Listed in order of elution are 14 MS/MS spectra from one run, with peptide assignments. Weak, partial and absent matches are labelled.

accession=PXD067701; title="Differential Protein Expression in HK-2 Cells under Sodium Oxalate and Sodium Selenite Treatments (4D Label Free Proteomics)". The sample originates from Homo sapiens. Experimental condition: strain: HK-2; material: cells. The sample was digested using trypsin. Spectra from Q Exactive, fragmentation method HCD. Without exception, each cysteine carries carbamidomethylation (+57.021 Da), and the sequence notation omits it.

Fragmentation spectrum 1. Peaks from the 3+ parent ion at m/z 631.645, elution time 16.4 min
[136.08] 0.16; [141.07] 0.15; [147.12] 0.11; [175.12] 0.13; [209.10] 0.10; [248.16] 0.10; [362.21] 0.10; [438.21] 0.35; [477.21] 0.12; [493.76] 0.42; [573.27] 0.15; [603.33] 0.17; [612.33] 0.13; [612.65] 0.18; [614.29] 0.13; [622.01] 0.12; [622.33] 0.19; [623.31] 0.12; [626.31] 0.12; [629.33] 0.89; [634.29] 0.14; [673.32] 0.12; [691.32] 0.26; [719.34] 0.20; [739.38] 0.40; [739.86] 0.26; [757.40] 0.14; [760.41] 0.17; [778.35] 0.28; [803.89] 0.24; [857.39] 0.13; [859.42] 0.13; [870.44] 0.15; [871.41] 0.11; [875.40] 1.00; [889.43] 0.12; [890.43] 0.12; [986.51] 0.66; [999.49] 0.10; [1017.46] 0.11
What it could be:
1. GTQEGYPGGRPTCAVNTK (prob. 90%)
Theoretical neutral mass: 1891.8847 Da | Bonds covered: 7 of 17
Identified fragments: 629.33 = y12^2; 739.38 = y14^2; 803.89 = y15^2; 136.08 = immonium Y; 141.07 = b2-H2O; 859.42 = y16-NH3^2; 890.43 = y8; 147.12 = y1; 362.21 = y3; 248.16 = y2

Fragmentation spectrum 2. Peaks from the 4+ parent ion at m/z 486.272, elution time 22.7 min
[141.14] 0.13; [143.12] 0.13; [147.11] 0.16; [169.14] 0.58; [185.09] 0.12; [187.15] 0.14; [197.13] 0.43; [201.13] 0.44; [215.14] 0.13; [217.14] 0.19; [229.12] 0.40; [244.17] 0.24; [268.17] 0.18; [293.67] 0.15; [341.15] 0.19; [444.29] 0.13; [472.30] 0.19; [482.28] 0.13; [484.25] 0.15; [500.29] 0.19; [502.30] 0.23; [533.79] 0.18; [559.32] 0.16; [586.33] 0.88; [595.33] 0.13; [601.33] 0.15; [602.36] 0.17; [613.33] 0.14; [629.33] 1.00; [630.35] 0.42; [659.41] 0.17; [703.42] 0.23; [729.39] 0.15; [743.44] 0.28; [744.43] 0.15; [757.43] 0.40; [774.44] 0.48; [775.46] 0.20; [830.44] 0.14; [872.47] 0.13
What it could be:
1. VKHEVSGETVVFQGGALGK (prob. 90%)
Theoretical neutral mass: 1941.0320 Da | Bonds covered: 4 of 18
Identified fragments: 502.30 = y6; 533.79 = b10^2; 147.11 = y1; 484.25 = b9^2; 613.33 = y7-NH3

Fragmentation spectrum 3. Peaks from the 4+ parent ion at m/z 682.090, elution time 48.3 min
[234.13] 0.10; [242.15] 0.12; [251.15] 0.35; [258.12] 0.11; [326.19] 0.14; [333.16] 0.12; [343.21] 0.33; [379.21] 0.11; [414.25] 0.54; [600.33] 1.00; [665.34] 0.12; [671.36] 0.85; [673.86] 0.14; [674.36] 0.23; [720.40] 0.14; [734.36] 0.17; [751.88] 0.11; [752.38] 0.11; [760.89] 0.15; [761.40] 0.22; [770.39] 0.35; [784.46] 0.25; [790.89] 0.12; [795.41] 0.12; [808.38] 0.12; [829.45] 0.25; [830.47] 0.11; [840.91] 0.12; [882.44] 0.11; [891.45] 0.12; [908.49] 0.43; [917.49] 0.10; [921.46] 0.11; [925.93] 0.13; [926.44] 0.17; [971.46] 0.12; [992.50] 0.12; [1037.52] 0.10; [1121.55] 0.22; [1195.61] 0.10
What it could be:
1. LHQEYVPSAHLSGTCTCLAWAPAR (prob. 90%)
Theoretical neutral mass: 2724.2901 Da | Bonds covered: 10 of 23
Identified fragments: 600.33 = y5; 671.36 = y6; 414.25 = y4; 770.39 = b6; 251.15 = b2; 343.21 = y3; 784.46 = y7; 760.89 = b14^2; 326.19 = y3-NH3; 971.46 = b17^2; 840.91 = b15^2; 752.38 = b6-H2O; 379.21 = b3; 751.88 = b14-H2O^2

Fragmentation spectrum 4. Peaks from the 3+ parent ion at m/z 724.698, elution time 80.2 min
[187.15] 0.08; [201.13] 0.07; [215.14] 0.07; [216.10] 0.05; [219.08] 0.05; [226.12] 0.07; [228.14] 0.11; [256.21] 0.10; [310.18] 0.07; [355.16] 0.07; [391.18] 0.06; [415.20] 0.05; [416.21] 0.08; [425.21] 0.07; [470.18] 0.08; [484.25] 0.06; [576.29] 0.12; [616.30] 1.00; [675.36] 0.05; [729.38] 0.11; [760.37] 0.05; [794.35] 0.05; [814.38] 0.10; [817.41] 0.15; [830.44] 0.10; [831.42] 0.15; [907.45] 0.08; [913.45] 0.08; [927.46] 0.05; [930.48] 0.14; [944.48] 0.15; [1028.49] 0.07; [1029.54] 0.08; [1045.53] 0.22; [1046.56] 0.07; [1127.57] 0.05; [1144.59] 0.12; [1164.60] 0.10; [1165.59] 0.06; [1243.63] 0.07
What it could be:
1. LSPTPSMQDGLDLPSETDLR (prob. 60%)
Identified fragments: 616.30 = y5-NH3; 1045.53 = y9; 817.41 = y7; 930.48 = y8; 913.45 = y8-NH3; 1028.49 = y9-NH3; 201.13 = b2
Looks chimeric with: INNAAFEAVVVTNTIPQEDK, charge 3, m/z 725.05; its peaks: 391.18 = y3; 484.25 = b5; 729.38 = y6; 1144.59 = y10

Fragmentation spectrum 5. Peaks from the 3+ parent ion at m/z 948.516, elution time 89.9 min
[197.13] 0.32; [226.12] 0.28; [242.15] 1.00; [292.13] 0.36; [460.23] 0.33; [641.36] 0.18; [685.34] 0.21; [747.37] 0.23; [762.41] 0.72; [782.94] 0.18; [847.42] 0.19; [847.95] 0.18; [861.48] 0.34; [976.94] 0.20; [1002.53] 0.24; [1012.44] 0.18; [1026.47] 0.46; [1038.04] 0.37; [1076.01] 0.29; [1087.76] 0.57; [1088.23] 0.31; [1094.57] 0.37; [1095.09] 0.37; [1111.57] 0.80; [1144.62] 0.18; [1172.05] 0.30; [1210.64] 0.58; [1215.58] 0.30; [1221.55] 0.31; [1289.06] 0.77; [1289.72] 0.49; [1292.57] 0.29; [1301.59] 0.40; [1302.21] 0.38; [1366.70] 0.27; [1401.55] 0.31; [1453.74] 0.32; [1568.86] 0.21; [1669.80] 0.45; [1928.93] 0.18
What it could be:
1. IQADEVIAILDQEQQGKHELNINPK (prob. 60%)
Identified fragments: 242.15 = b2; 1094.57 = y19^2; 1038.04 = y18^2; 1002.53 = y17^2

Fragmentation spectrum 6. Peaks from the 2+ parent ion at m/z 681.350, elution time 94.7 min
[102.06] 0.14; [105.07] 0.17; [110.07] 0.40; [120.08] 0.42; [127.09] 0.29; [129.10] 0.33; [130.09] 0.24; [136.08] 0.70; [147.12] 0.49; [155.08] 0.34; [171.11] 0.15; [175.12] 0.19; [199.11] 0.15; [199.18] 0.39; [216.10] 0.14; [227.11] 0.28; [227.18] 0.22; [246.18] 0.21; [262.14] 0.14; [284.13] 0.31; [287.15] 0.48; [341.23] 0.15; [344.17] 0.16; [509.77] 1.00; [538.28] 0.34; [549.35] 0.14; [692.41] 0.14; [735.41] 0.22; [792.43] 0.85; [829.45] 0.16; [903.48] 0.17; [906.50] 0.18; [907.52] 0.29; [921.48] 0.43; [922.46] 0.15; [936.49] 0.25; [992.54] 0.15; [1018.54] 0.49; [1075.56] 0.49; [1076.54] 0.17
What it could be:
1. [+42.0106]-MLGPEGGEGFVVK (prob. 99%)
Theoretical neutral mass: 1360.6697 Da | Bonds covered: 8 of 12
Identified fragments: 509.77 = y10^2; 792.43 = y8; 147.12 = y1; 1018.54 = y10; 1075.56 = y11; 287.15 = b2; 921.48 = y9; 120.08 = immonium F; 155.08 = internal GP; 538.28 = y11^2; 129.10 = y1-H2O; 284.13 = internal GPE; 127.09 = internal GP-CO; 227.11 = internal PE; 130.09 = y1-NH3; 735.41 = y7; 246.18 = y2; 903.48 = y9-H2O; 344.17 = b3; 171.11 = internal LG; 549.35 = y5; 102.06 = immonium E

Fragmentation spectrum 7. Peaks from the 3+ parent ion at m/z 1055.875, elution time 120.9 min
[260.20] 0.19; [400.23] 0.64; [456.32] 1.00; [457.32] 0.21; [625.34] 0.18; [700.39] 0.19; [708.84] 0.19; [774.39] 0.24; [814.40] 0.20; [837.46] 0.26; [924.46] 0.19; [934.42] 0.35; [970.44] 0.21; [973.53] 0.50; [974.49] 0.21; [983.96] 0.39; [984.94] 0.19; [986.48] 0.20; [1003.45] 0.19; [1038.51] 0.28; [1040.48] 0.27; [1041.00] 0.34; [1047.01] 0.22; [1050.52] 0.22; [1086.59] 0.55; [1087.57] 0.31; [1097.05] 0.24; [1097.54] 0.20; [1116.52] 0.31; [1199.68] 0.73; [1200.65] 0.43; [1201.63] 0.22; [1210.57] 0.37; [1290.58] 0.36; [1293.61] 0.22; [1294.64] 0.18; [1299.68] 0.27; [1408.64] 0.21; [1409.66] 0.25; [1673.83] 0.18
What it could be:
1. KTCGDVLDNLKGDCYQVLIEDCIPVLK (prob. 90%)
Theoretical neutral mass: 3164.5556 Da | Bonds covered: 10 of 26
Identified fragments: 456.32 = y4; 1199.68 = y10; 1086.59 = y9; 983.96 = b17^2; 1210.57 = b21-NH3^2; 1290.58 = b22-NH3^2; 934.42 = b16^2; 1116.52 = b10; 1040.48 = b18^2; 1097.05 = b19^2; 774.39 = b7; 1003.45 = b9; 260.20 = y2; 708.84 = b13^2; 924.46 = y15-NH3^2

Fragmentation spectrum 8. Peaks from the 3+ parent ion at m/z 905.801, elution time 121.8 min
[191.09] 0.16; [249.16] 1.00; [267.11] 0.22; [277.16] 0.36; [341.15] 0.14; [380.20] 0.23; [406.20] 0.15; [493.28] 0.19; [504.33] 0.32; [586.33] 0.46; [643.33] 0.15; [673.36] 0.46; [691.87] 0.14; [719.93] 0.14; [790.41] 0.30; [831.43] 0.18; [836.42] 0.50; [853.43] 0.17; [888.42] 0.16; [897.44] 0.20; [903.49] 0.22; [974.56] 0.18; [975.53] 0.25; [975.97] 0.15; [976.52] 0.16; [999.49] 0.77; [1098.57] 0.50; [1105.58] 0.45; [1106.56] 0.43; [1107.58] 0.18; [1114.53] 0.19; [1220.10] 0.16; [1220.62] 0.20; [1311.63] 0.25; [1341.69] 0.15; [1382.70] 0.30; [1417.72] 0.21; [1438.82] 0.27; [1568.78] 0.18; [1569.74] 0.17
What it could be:
1. YLETYLNLHWANVVYYSPNEVK (prob. 90%)
Theoretical neutral mass: 2714.3381 Da | Bonds covered: 11 of 21
Identified fragments: 249.16 = a2; 999.49 = y8; 836.42 = y7; 1098.57 = y9; 673.36 = y6; 586.33 = y5; 1382.70 = y12; 897.44 = b7; 1568.78 = y13; 853.43 = y14^2; 1220.10 = y20^2; 406.20 = b3

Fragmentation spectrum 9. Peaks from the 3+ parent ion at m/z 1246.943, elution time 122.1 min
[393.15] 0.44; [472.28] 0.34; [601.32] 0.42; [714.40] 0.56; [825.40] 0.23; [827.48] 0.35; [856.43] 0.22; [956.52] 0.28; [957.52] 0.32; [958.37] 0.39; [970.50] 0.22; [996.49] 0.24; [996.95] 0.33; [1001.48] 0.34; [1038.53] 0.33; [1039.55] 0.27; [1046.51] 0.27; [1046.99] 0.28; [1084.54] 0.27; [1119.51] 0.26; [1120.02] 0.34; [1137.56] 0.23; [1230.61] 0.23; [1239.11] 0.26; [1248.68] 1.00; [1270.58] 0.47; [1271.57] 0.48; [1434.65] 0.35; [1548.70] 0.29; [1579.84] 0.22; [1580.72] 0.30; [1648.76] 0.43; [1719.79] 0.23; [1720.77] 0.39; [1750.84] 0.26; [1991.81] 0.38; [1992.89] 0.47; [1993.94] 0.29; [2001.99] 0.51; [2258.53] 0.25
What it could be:
1. LTKEEILENWNMFVGSQATNYGEDLTKNHDEL (prob. 90%)
Theoretical neutral mass: 3737.7519 Da | Bonds covered: 11 of 31
Identified fragments: 714.40 = b6; 2001.99 = b17-H2O; 1270.58 = y11; 1648.76 = y14; 601.32 = b5; 827.48 = b7; 472.28 = b4; 1001.48 = b17-H2O^2; 957.52 = b8+i; 956.52 = b8; 1084.54 = y9; 1119.51 = y20^2; 1719.79 = y15; 856.43 = y7

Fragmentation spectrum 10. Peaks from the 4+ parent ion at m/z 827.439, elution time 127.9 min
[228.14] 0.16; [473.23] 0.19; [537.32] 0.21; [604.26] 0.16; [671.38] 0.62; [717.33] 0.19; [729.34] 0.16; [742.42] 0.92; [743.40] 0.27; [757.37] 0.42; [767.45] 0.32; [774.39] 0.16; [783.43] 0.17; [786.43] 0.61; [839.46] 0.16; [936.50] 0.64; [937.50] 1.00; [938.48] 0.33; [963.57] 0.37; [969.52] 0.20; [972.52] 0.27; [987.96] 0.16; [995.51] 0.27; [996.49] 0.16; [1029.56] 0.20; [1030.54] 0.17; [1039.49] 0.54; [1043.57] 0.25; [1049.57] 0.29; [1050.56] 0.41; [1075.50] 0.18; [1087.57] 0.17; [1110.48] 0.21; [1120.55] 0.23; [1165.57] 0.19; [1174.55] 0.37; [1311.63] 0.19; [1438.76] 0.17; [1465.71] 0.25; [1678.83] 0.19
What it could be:
1. QGFDLNVPGGEIDASLKAPDVDVNIAGPDAALK (prob. 60%)
Identified fragments: 742.42 = y8; 671.38 = y7; 969.52 = y10; 783.43 = y16^2; 774.39 = y16-H2O^2

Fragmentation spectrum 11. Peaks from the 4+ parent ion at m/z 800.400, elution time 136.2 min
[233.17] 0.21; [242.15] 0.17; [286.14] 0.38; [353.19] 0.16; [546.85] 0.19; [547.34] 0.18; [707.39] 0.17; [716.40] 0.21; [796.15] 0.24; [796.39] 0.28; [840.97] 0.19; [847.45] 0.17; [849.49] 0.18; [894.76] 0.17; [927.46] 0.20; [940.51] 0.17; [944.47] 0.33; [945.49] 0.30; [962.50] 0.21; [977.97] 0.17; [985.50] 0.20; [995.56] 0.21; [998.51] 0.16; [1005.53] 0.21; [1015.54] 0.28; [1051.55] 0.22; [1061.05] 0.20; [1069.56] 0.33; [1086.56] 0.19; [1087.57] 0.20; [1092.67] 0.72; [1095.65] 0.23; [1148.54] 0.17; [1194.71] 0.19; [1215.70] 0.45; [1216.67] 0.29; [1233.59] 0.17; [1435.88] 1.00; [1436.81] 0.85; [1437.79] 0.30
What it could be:
1. QIGAFSEGINNLTHMLKEDDMFKDFAAR (prob. 90%)
Theoretical neutral mass: 3197.5274 Da | Bonds covered: 7 of 27
Identified fragments: 985.50 = y8; 1148.54 = y19^2; 242.15 = b2; 707.39 = y6; 894.76 = y23^3; 1233.59 = y21^2; 977.97 = y16^2; 353.19 = b4-NH3

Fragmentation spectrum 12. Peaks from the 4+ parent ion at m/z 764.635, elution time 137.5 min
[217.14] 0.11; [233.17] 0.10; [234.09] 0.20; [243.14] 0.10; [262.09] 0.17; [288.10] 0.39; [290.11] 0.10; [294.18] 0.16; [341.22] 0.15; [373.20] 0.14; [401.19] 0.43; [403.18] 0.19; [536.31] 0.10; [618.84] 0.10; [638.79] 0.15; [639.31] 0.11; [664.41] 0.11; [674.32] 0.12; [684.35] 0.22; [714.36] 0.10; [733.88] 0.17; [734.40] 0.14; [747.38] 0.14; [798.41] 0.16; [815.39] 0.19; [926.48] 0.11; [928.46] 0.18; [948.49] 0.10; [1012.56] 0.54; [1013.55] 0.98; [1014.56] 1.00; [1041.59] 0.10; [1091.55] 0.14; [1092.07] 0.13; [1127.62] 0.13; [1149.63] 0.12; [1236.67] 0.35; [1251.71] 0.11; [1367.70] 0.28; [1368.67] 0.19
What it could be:
1. CTQALYHSSIDALEVMSDQELKELFK (prob. 90%)
Theoretical neutral mass: 3054.4678 Da | Bonds covered: 11 of 25
Identified fragments: 1236.67 = y10; 1367.70 = y11; 684.35 = y11^2; 234.09 = a2; 403.18 = internal SSID; 733.88 = y12^2; 262.09 = b2; 294.18 = y2; 798.41 = y13^2; 638.79 = b11^2; 1091.55 = y19^2; 1149.63 = y9; 664.41 = y5; 618.84 = y10^2; 536.31 = y4

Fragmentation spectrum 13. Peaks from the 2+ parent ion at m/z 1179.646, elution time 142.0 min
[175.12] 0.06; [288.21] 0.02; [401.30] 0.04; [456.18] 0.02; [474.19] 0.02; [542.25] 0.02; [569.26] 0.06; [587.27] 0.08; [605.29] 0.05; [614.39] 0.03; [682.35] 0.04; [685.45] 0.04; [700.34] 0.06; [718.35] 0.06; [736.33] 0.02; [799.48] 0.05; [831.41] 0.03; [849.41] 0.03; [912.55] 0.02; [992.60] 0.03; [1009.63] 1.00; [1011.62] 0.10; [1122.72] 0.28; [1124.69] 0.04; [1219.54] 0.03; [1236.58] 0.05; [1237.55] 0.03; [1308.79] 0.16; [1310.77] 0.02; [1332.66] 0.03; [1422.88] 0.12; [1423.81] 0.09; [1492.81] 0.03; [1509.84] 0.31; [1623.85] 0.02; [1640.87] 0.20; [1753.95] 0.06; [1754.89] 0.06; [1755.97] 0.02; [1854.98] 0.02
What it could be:
1. LSSDTTLMSNWLPLNANVLLR (prob. 99%)
Theoretical neutral mass: 2357.2413 Da | Bonds covered: 12 of 20
Identified fragments: 1009.63 = y9; 1509.84 = y13; 1122.72 = y10; 1640.87 = y14; 1308.79 = y11; 587.27 = b6-H2O; 700.34 = b7-H2O; 1753.95 = y15; 175.12 = y1; 605.29 = b6; 799.48 = y7; 1236.58 = b11; 685.45 = y6; 401.30 = y3; 992.60 = y9-NH3; 831.41 = b8-H2O; 849.41 = b8; 1219.54 = b11-NH3; 1492.81 = y13-NH3; 912.55 = y8; 1623.85 = y14-NH3; 288.21 = y2

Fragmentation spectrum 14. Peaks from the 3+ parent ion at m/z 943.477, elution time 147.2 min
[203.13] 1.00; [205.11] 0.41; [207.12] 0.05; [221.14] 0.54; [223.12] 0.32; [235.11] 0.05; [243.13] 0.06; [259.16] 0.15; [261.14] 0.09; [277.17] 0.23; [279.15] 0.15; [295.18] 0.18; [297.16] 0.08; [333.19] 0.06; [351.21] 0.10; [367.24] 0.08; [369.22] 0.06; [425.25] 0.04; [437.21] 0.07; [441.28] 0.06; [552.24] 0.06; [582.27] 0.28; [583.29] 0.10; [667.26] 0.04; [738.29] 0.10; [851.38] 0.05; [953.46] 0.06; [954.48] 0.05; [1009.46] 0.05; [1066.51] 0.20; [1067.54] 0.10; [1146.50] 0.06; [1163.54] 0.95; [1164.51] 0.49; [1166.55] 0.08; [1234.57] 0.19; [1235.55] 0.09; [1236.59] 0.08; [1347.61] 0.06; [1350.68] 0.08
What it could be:
1. YAETLFDILVAGGMLAPGGTLADDMMR (prob. 90%)
Theoretical neutral mass: 2827.3595 Da | Bonds covered: 11 of 26
Identified fragments: 1163.54 = y11; 582.27 = y11^2; 1234.57 = y12; 738.29 = y6; 1350.68 = b13; 437.21 = y3; 953.46 = b8; 1146.50 = y11-NH3; 552.24 = y4; 441.28 = internal DILV; 851.38 = y7; 235.11 = b2; 207.12 = a2; 1009.46 = y9; 667.26 = y5